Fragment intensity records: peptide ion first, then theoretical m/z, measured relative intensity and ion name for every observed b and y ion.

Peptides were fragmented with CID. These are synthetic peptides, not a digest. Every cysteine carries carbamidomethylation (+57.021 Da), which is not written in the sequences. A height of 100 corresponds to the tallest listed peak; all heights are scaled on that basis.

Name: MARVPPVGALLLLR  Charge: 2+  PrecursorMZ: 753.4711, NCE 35
288.2030	3	y2
359.1860	30	b3
376.2178	2	b7(2+)
401.2871	5	y3
427.7947	1	y8(2+)
440.2471	10	b9(2+)
458.2544	12	b4
476.3211	4	y9(2+)
496.7891	23	b10(2+)
514.3712	3	y4
524.8475	22	y10(2+)
553.3312	11	b11(2+)
555.3072	4	b5
574.3817	2	y11(2+)
609.8732	17	b12(2+)
627.4552	4	y5
652.3599	15	b6
666.4152	10	b13(2+)
687.9508	14	y13(2+)
698.4923	9	y6
755.5138	1	y7
808.4498	3	b8
854.5822	4	y8
879.4869	12	b9
951.6349	11	y9
992.5710	12	b10
1048.6877	100	y10
1105.6550	10	b11
1147.7561	31	y11
1218.7391	10	b12
1303.8573	7	y12
1331.8231	16	b13

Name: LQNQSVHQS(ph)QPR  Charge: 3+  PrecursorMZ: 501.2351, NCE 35
242.1499	17	b2
272.1717	3	y2
356.1928	1	b3
400.2303	3	y3
404.2090	2	b7(2+)
416.6767	6	y6(2+)
466.2109	2	y7(2+)
484.2514	6	b4
509.7269	3	y8(2+)
567.2286	2	y4
573.7562	5	y9(2+)
630.7777	100	y10(2+)
695.2872	3	y5
832.3461	2	y6

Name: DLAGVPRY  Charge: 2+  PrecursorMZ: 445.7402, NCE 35
229.1183	48	b2
300.1554	34	b3
331.6847	7	y6(2+)
338.1823	1	y2
355.2032	1	b7(2+)
357.1768	15	b4
388.2267	2	y7(2+)
435.2350	100	y3
456.2453	46	b5
534.3035	11	y4
591.3250	68	y5
662.3621	81	y6
709.3992	2	b7

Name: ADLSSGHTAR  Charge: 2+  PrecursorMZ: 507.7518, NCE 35
175.1190	2	y1
187.0713	2	b2
246.1561	4	y2
271.1457	1	y5(2+)
300.1554	5	b3
314.6617	8	y6(2+)
347.2037	11	y3
358.1777	22	y7(2+)
387.1874	6	b4
414.7198	100	y8(2+)
472.2332	11	y9(2+)
474.2195	2	b5
484.2627	11	y4
541.2841	23	y5
628.3162	37	y6
668.2998	5	b7
715.3482	41	y7
769.3475	3	b8
828.4323	6	y8
840.3846	3	b9

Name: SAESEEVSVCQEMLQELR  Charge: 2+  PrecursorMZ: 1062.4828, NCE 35
417.2456	11	y3
504.1936	2	b5
545.3042	21	y4
633.2362	7	b6
658.3882	21	y5
696.8341	4	y11(2+)
732.3046	16	b7
789.4287	19	y6
819.3367	6	b8
875.4109	2	y14(2+)
918.4713	23	y7
983.4482	4	y16(2+)
1018.9668	5	y17(2+)
1046.5299	17	y8
1078.4358	2	b10
1206.4943	100	b11
1305.6290	27	y10
1335.5369	7	b12
1392.6610	99	y11
1466.5774	8	b13
1491.7294	16	y12
1579.6615	11	b14
1620.7720	8	y13
1707.7200	9	b15
1836.8467	4	y15
1949.8467	6	b17

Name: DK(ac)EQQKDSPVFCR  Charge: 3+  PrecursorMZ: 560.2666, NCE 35
175.1190	1	y1
241.6126	1	y3(2+)
286.1397	18	b2
335.1496	9	y2
336.1534	1	b5(2+)
339.6732	86	y5(2+)
383.1892	19	y6(2+)
400.2009	4	b6(2+)
415.1823	11	b3
440.7027	3	y7(2+)
457.7143	26	b7(2+)
482.2180	61	y3
501.2303	100	b8(2+)
504.7502	7	y8(2+)
543.2409	13	b4
549.7567	14	b9(2+)
568.7795	1	y9(2+)
581.2864	29	y4
599.2910	23	b10(2+)
632.8088	9	y10(2+)
671.2995	11	b5
672.8251	6	b11(2+)
678.3392	96	y5
697.3301	53	y11(2+)
752.8405	3	b12(2+)
765.3712	14	y6
799.3945	3	b6
880.3982	7	y7
914.4214	13	b7
1001.4534	41	b8